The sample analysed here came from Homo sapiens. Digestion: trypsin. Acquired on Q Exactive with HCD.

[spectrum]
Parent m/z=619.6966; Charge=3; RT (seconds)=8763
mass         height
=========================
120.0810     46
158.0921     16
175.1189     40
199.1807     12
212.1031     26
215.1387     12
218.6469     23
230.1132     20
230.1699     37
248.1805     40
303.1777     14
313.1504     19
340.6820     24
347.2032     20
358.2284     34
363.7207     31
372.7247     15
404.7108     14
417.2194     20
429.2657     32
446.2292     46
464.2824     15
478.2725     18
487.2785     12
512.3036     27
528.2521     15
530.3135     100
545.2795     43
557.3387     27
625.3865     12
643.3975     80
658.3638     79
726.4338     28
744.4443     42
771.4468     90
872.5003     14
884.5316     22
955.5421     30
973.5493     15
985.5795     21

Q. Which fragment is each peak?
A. y1 +R at 175.1189 | y3 +GA at 303.1777 | y4 +N at 417.2194 | y5 +Q at 545.2795 | y6 +I at 658.3638 | y7 +L at 771.4468 | y8 +L at 884.5316 | y9 +T at 985.5795 | b1 +(tmt)-Q at 358.2284 | b2 +A at 429.2657 | b3 +T at 530.3135 | b4 +L at 643.3975 | b5 +T at 744.4443 | b6 +Q at 872.5003 | b7 +T at 973.5493 | y1-NH3 at 158.0921 | y5-NH3 at 528.2521 | b3-H2O at 512.3036 | b4-H2O at 625.3865 | b5-H2O at 726.4338 | b7-H2O at 955.5421 | int(TQ-H2O) at 212.1031 | int(TL) at 215.1387 | int(TQ) at 230.1132 | tag ion at 230.1699

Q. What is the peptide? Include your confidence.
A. (tmt)-QATLTQTLLIQNGAR [secure]

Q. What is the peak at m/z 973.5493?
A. The m/z 973.5493 peak is b7, meaning the first 7 residues (QATLTQT), charge 1+.